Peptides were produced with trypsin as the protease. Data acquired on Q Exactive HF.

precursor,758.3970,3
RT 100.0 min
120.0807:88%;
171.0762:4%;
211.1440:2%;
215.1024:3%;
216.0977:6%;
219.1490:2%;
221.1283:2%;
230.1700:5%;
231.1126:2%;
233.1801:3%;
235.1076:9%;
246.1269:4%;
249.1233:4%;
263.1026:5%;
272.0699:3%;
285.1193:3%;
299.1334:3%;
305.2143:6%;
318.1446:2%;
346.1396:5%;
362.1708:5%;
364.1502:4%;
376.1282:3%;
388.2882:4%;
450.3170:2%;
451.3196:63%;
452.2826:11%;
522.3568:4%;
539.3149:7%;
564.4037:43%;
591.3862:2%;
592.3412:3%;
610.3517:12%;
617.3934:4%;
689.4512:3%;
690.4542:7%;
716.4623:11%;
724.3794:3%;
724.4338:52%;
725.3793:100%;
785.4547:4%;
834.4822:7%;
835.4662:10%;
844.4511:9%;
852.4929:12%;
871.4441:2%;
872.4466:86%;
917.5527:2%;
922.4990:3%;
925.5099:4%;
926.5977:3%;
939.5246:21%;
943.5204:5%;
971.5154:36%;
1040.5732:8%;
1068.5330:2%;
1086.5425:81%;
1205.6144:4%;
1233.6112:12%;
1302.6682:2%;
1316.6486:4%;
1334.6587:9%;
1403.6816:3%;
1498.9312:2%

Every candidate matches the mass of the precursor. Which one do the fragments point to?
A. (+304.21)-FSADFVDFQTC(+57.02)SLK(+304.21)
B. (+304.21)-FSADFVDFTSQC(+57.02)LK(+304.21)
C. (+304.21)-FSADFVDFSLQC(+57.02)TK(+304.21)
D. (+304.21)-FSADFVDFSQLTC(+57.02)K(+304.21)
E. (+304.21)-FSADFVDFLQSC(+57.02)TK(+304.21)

It's B: (+304.21)-FSADFVDFTSQC(+57.02)LK(+304.21). Looking at matched b and y ions, we get 12 for A, 16 for B, 11 for C, 11 for D and 11 for E.

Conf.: firm, 99%
Interpreted peaks:
mz,ion
120.08,immonium F
215.10,internal-VD
216.10,internal-SQ
221.13,internal-FT-CO
231.11,internal-FT-H2O
235.11,internal-DF-CO
249.12,internal-FT
263.10,internal-DF
305.21,whole tag
346.14,internal-DFT-H2O
362.17,internal-DFV
364.15,internal-DFT
376.13,internal-SQC(+57.02)
451.32,y_1
452.28,b_1
539.31,b_2
564.40,y_2
592.34,b_3-H2O
610.35,b_3
724.43,y_3
725.38,b_4
834.48,y_4-H2O
835.47,y_4-NH3
844.45,a_5
852.49,y_4
872.45,b_5
922.50,y_5-NH3
939.52,y_5
943.52,a_6
971.52,b_6
1040.57,y_6
1068.53,b_7-H2O
1086.54,b_7
1205.61,a_8
1233.61,b_8
1302.67,y_8
1316.65,b_9-H2O
1334.66,b_9
1403.68,b_10-H2O